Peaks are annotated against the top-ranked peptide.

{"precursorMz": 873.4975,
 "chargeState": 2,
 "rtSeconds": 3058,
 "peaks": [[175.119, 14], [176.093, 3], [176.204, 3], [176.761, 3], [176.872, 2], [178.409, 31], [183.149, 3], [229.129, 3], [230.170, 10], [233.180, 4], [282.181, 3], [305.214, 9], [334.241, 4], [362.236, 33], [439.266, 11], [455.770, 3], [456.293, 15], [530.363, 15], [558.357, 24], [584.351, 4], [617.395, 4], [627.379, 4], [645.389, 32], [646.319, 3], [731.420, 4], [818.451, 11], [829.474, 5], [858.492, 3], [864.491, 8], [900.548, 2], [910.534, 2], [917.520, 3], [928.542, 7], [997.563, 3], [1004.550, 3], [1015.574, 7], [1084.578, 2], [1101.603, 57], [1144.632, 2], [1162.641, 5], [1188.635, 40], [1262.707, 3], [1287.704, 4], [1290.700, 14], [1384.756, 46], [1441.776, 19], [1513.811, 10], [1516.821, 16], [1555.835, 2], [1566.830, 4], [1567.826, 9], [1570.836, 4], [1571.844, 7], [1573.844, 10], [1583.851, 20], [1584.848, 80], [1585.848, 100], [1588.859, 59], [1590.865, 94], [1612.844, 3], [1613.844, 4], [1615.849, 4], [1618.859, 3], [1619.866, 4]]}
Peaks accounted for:
* 175.119 = y1 +R
* 456.293 = y4 +PLA
* 584.351 = y5 +Q
* 731.420 = y6 +F
* 818.451 = y7 +S
* 917.520 = y8 +V
* 1004.550 = y9 +S
* 1101.603 = y10 +P
* 1188.635 = y11 +S
* 1287.704 = y12 +V
* 1384.756 = y13 +P
* 362.236 = b1 +(+304.21)-G
* 558.357 = b3 +PV
* 645.389 = b4 +S
* 829.474 = b6 +PS
* 928.542 = b7 +V
* 1015.574 = b8 +S
* 1162.641 = b9 +F
* 1290.700 = b10 +Q
* 229.129 = y2-NH3
* 439.266 = y4-NH3
* 1084.578 = y10-NH3
* 627.379 = b4-H2O
* 910.534 = b7-H2O
* 997.563 = b8-H2O
* 1144.632 = b9-H2O
* 334.241 = a1
* 530.363 = a3
* 617.395 = a4
* 900.548 = a7
* 1262.707 = a10
* 864.491 = precursor-H2O²⁺
* 282.181 = internal PLA
* 646.319 = internal PSVSFQ
* 305.214 = intact tag
Possible sequences:
  (+304.21)-GPVSPSVSFQPLAR (0.99)
PTMs: a TMTpro tag on the N-terminus; Formula: C73[13C]7H129N19[15N]2O22; Cleavages seen: 11 of 13; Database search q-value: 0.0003; Protein match: Mitochondrial antiviral-signaling protein (MAVS, Q7Z434); Position in protein: 219-232; Residues the ladder does not order: P11-A13

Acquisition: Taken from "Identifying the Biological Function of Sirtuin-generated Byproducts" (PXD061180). Species sampled: Homo sapiens. Experimental condition: strain: HCT116; material: cell lysate; extract: soluble fraction after 48-58 °C heat gradient; multiplexed treatments: water control, O-acetyl-ADP-ribose, ADP-ribose, nicotinamide, NAD, AMP (1 mM each). Digestion: trypsin. Instrument and fragmentation method: Orbitrap Fusion Lumos, HCD.